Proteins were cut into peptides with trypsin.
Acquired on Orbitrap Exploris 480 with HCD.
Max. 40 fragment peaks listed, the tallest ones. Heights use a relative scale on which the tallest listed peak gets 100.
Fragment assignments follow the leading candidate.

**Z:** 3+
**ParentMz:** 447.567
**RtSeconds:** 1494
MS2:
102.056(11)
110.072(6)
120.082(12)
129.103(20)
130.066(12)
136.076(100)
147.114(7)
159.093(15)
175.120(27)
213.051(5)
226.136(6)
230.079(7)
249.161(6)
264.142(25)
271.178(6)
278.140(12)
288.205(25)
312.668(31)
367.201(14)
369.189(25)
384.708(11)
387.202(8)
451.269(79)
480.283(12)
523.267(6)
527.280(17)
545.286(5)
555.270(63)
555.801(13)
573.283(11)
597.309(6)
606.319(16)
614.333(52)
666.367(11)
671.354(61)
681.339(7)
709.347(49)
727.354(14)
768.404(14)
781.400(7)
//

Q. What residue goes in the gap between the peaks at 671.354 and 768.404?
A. A gap of 97.050 fits proline (P), residue mass 97.053.

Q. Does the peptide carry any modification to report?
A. No.

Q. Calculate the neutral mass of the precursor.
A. Subtract 1.00728 from the m/z and multiply the result by 3: 1339.679 Da.

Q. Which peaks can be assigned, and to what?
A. 175.120 = y1 +R, 288.205 = y2 +I, 451.269 = y3 +Y, 226.136 = y3++, 614.333 = y4 +Y, 671.354 = y5 +G, 768.404 = y6 +P, 384.708 = y6++, 555.801 = y8++ +RW, 606.319 = y9++ +T, 387.202 = b3 +ETR, 573.283 = b4 +W, 727.354 = b6 +PG, 271.178 = y2-NH3, 597.309 = y4-NH3, 369.189 = b3-H2O, 555.270 = b4-H2O, 278.140 = b4-H2O++, 709.347 = b6-H2O, 102.056 = a1, 545.286 = a4, 136.076 = imm Y, 159.093 = imm W

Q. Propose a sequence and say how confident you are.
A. ETRWPGYYIR
Certainty: 0.99
Runners-up: none

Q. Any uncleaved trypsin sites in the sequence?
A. Cleavage did not occur after R3; the total is 1.

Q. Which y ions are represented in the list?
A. y1, y2, y3, y4, y5, y6, y8 and y9.

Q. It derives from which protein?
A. Adenylyl-sulfate reductase subunit alpha (aprA, A0A6N7ITY8, Desulfofundulus thermobenzoicus), residues 581 to 590; it is shared, with other genes numbering 1.

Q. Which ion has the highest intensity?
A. m/z 136.076 is labelled imm Y, which refers to the immonium ion of tyrosine.